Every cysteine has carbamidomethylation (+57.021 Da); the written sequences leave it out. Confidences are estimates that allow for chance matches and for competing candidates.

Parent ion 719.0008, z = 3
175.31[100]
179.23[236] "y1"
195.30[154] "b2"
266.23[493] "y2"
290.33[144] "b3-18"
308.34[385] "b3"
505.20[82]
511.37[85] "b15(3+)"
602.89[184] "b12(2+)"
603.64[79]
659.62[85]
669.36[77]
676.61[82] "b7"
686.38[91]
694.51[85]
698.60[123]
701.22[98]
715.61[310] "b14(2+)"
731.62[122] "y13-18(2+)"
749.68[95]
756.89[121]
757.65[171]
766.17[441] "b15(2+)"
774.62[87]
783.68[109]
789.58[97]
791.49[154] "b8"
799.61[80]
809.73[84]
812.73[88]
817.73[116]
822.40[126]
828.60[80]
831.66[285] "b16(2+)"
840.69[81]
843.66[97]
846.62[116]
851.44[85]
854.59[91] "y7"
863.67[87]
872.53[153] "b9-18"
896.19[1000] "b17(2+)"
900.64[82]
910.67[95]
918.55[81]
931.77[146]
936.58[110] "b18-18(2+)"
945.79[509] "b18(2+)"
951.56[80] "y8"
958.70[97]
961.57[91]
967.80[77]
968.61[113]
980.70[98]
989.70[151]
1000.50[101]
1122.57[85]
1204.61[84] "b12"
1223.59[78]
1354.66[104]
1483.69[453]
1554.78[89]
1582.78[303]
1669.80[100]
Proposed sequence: HGIPEAADVRGTPQTMEVSC
ID confidence: 99%
Mods: only the fixed ones; Elemental formula: C88H143N27O32S2; Precursor mass error: -1.3 ppm; Organism: Pogona vitticeps; Measured neutral mass: 2153.981 Da; Residues whose order the peaks leave open: H1-G2, P4-A7, V9-T12

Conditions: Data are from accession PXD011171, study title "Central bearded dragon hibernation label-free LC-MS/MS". The biological material was derived from Pogona vitticeps. The proteins had been digested by trypsin. The peptides were measured on Orbitrap Fusion Lumos. Low-resolution MS/MS; allow 0.5 m/z on fragment masses.